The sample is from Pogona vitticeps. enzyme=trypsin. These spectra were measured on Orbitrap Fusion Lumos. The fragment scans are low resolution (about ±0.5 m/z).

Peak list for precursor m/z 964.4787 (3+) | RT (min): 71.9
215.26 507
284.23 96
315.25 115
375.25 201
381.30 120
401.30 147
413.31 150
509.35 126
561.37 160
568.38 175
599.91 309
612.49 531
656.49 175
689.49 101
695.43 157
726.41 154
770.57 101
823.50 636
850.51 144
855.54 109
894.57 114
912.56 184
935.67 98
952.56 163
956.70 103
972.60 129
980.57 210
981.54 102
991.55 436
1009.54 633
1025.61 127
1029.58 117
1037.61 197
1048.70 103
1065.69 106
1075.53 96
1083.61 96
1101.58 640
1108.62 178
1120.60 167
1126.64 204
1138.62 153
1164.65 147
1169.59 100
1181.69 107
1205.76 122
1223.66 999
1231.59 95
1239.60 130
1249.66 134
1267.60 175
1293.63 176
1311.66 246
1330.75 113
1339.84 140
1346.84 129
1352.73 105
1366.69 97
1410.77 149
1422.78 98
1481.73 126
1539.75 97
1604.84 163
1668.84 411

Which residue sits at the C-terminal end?
The residue is valine (V).

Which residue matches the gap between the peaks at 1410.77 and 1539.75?
The gap is 128.98, which matches glutamate (E), residue mass 129.04.

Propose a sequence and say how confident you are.
M(+15.99)VQWKPWEPLVEEPPADQWKWPV (confidence 0.99)

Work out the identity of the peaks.
  215.26 y2
  375.25 b3
  401.30 y3
  561.37 b4
  599.91 b9 2+
  612.49 y10 2+
  656.49 b10 2+
  689.49 b5
  770.57 b12 2+
  972.60 b7
  1029.58 y8
  1083.61 b8-H2O
  1101.58 b8
  1108.62 y9-H2O
  1126.64 y9
  1205.76 y10-H2O
  1223.66 y10
  1293.63 b10-H2O
  1311.66 b10
  1352.73 y11
  1410.77 b11
  1481.73 y12
  1539.75 b12
  1668.84 b13

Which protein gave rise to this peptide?
NADH dehydrogenase [ubiquinone] 1 alpha subcomplex subunit 5 (NDUFA5, A0A6J0UHS9), residues 94 to 116.

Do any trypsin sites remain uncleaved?
1, located after K20.

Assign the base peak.
m/z 1223.66 is identified as y10, representing the last 10 residues (PPADQWKWPV), charge 1+.